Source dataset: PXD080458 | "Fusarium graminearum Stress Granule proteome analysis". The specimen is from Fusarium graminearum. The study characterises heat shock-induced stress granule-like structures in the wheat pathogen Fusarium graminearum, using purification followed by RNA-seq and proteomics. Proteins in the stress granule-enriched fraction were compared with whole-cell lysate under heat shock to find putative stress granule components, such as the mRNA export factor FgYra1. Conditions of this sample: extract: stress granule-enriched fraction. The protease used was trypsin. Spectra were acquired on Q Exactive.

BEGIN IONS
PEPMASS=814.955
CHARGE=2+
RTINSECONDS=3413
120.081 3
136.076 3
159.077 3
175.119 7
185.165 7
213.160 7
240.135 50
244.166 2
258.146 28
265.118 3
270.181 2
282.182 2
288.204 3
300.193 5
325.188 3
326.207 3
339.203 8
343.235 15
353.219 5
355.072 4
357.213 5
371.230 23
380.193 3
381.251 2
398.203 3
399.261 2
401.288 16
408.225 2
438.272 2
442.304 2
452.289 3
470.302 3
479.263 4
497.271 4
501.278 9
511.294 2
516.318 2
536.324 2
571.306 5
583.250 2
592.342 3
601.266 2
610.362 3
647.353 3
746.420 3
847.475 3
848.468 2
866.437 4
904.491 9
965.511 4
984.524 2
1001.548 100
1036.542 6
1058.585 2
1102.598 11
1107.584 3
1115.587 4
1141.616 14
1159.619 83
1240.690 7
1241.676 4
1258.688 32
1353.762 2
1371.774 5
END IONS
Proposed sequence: ASVIVGTPGTVMDIIR (confident, 99%)
Modifications: none; Molecular formula: C71H125N19O22S; Theoretical neutral mass: 1627.8967 Da; Share of listed intensity explained: 83%; Bonds covered: 14 of 15; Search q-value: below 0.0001; Protein: ATP-dependent RNA helicase DBP5 (DBP5, Q4HY71); Organism: Gibberella zeae; Precursor neutral mass: 1627.895 Da; Residues whose order the peaks leave open: A1-S2
Annotated peaks: b2 159.077, y1 175.119, internal VI-CO 185.165, internal VI 213.160, b3-H2O 240.135, b3 258.146, internal IVG 270.181, internal SVI-H2O 282.182, y2 288.204, internal SVI 300.193, a4 343.235, b4-H2O 353.219, b4 371.230, internal SVIV 399.261, y3 401.288, a5 442.304, b5-H2O 452.289, b5 470.302, y9^2 501.278, y4 516.318, y11-H2O^2 571.306, internal PGTVMD 601.266, b7-H2O 610.362, y5 647.353, y6 746.420, y7 847.475, y8 904.491, y9-NH3 984.524, y9 1001.548, y10 1102.598, y11-H2O 1141.616, y11 1159.619, y12 1258.688, y13-H2O 1353.762, y13 1371.774